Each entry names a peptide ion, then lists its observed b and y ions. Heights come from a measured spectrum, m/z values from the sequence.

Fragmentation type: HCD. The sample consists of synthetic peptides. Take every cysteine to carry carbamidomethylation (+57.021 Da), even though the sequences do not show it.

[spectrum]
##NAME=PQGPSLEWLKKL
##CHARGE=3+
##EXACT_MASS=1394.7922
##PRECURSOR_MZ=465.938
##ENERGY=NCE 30
Product m/z	RA	assignment
132.102	28	y1
226.119	92	b2
251.192	7	y4 2+
260.197	100	y2
283.140	44	b3
344.231	52	y5 2+
380.193	3	b4
388.292	92	y3
408.753	11	y6 2+
467.225	98	b5
501.376	58	y4
508.811	5	y8 2+
557.337	31	y9 2+
580.309	44	b6
585.848	91	y10 2+
632.856	16	b11 2+
649.877	12	y11 2+
687.455	75	y5
709.352	42	b7
816.498	37	y6
895.431	10	b8
929.582	6	y7
1008.515	3	b9
1016.614	9	y8
1113.667	3	y9
1170.688	2	y10

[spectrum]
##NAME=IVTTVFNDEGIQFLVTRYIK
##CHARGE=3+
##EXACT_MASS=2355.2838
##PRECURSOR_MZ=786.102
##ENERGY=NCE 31
Product m/z	RA	assignment
147.113	13	y1
213.160	76	b2
260.197	7	y2
314.207	12	b3
415.255	6	b4
423.260	5	y3
514.324	2	b5
579.361	5	y4
584.348	3	y9 2+
669.401	4	y11 2+
680.409	26	y5
733.922	20	y12 2+
775.435	2	b7
779.477	25	y6
791.435	12	y13 2+
848.457	31	y14 2+
892.561	19	y7
921.991	100	y15 2+
971.525	35	y16 2+
1022.049	21	y17 2+
1039.630	24	y8
1072.573	82	y18 2+
1122.107	7	y19 2+
1167.688	25	y9
1280.772	5	y10
1337.794	16	y11
1466.837	6	y12
1581.864	6	y13
1695.906	7	y14
1842.975	2	y15

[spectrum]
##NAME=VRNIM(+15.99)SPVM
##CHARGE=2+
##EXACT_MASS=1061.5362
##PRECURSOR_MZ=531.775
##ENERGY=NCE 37
Product m/z	RA	assignment
150.058	42	y1
242.156	3	b4 2+
249.127	7	y2
315.673	17	b5 2+
346.180	12	y3
359.189	13	b6 2+
370.220	7	b3
407.716	5	b7 2+
433.212	3	y4
483.304	26	b4
630.339	34	b5
717.371	100	b6
814.424	2	b7
913.492	14	b8

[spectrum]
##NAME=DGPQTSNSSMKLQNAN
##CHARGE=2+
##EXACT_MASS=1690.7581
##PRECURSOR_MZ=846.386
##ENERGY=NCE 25
Product m/z	RA	assignment
133.061	10	y1
204.098	15	y2
270.108	5	b3
318.141	54	y3
398.167	36	b4
446.199	22	y4
499.215	31	b5
559.283	20	y5
586.247	12	b6
687.378	21	y6
687.820	13	b13 2+
700.290	9	b7
744.841	44	b14 2+
760.362	94	y14 2+
780.360	100	b15 2+
787.322	17	b8
788.873	14	y15 2+
818.419	16	y7
905.451	27	y8
992.483	38	y9
1005.394	12	b10
1106.526	36	y10
1133.489	17	b11
1193.558	62	y11
1246.573	33	b12
1294.606	43	y12
1374.632	49	b13

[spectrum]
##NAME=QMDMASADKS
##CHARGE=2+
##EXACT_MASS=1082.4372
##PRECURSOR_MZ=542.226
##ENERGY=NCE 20
Product m/z	RA	assignment
106.050	6	y1
234.145	18	y2
260.106	22	b2
349.172	18	y3
355.163	4	y7 2+
375.133	6	b3
412.676	7	y8 2+
420.209	29	y4
478.197	3	y9 2+
489.705	7	b9 2+
506.174	4	b4
507.241	100	y5
577.211	4	b5
578.278	89	y6
664.243	2	b6
709.319	20	y7
735.280	2	b7
824.345	54	y8
850.307	8	b8
955.386	8	y9